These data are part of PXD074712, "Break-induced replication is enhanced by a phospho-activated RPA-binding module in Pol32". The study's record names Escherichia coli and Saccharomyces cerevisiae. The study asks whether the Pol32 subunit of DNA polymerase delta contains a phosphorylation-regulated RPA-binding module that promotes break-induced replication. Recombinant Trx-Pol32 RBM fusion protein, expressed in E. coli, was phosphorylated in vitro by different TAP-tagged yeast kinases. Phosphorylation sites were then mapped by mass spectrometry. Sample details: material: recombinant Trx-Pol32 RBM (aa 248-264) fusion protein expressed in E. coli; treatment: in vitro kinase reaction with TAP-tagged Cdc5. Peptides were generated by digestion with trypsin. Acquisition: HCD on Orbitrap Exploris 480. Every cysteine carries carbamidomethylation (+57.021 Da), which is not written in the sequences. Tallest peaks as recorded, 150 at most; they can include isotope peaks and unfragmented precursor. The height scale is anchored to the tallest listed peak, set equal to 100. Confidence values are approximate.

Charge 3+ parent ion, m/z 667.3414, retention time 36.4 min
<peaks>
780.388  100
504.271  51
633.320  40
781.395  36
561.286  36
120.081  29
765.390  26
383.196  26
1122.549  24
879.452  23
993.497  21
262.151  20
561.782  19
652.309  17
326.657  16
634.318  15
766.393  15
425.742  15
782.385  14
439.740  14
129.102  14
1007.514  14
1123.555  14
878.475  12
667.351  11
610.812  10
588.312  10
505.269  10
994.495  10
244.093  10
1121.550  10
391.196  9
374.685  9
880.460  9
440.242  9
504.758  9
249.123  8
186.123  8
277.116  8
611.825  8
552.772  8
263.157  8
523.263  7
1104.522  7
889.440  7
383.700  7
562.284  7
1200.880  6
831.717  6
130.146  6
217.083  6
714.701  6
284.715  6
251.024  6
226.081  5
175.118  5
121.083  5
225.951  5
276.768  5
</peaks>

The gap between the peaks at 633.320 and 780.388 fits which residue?
The difference is 147.068, which corresponds to phenylalanine (F), residue mass 147.068.

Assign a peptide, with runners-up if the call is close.
KQEHELIENVFELESR (confidence 0.99)

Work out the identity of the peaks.
120.081 imm. F, 121.083 imm. F 13C, 175.118 y1, 217.083 internal-ES, 226.081 internal-EN-H2O, 244.093 internal-EN, 249.123 internal-FE-CO, 262.151 y2, 263.157 y2 13C, 277.116 internal-FE, 326.657 b5++, 374.685 b6-NH3++, 383.196 b6++, 383.700 b6++ 13C, 391.196 y3, 439.740 b7++, 440.242 b7++ 13C, 504.271 y4, 523.263 b4, 552.772 b9-NH3++, 561.286 b9++, 610.812 b10++, 633.320 y5, 634.318 y5 13C, 652.309 b5, 765.390 b6, 766.393 b6 13C, 780.388 y6, 781.395 y6 13C, 878.475 b7, 879.452 y7, 880.460 y7 13C, 993.497 y8, 994.495 y8 13C, 1007.514 b8, 1104.522 b9-NH3, 1121.550 b9, 1122.549 y9, 1123.555 y9 13C

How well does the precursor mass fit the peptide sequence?
Theoretical m/z 667.3410; mass error +0.7 ppm.

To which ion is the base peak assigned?
m/z 780.388 = y6; the last 6 residues (FELESR), charge 1+.

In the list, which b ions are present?
b4, b5, b6, b7, b8, b9 and b10.